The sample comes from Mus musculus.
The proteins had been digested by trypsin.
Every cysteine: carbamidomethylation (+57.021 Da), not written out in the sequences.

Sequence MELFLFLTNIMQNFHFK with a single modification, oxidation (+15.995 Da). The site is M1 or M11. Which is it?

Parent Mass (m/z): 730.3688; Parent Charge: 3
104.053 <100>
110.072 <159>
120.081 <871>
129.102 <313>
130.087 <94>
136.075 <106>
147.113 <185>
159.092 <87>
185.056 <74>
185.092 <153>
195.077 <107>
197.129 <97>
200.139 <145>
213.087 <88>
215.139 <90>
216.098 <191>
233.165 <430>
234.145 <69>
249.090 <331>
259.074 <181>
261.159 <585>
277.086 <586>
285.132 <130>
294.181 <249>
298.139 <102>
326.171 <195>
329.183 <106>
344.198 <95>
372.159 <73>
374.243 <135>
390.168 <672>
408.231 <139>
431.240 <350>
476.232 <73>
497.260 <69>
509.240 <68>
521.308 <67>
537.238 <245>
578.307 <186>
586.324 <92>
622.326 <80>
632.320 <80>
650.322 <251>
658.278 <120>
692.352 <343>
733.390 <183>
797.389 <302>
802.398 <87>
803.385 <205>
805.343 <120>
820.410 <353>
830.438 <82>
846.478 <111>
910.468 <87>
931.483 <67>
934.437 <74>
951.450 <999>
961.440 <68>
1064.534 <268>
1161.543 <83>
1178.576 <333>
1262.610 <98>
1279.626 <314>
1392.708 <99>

The residue carrying it is M1: M(ox)ELFLFLTNIMQNFHFK. Looking at b2 at 277.086, b3 at 390.168 and y7 at 951.450, the match is with M1, not with M11.

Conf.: 99%
What each peak is: 104.053 is imm M, 110.072 is imm H, 120.081 is imm F, 129.102 is y1-H2O, 130.087 is y1-NH3, 147.113 is y1, 197.129 is internal LT-H2O, 213.087 is b2-CH4SO, 215.139 is internal LT, 216.098 is internal TN, 233.165 is internal LF-CO, 249.090 is a2, 259.074 is b2-H2O, 261.159 is internal LF, 277.086 is b2, 285.132 is internal FH, 294.181 is y2, 326.171 is b3-CH4SO, 329.183 is internal LTN, 372.159 is b3-H2O, 374.243 is internal LFL, 390.168 is b3, 408.231 is internal FLF, 431.240 is y3, 476.232 is y7^2, 509.240 is a4, 521.308 is internal LFLF, 537.238 is b4, 578.307 is y4, 586.324 is b5-CH4SO, 622.326 is a5, 650.322 is b5, 692.352 is y5, 733.390 is b6-CH4SO, 797.389 is b6, 803.385 is y6-NH3, 820.410 is y6, 846.478 is b7-CH4SO, 910.468 is b7, 951.450 is y7, 1064.534 is y8, 1161.543 is y9-NH3, 1178.576 is y9, 1279.626 is y10, 1392.708 is y11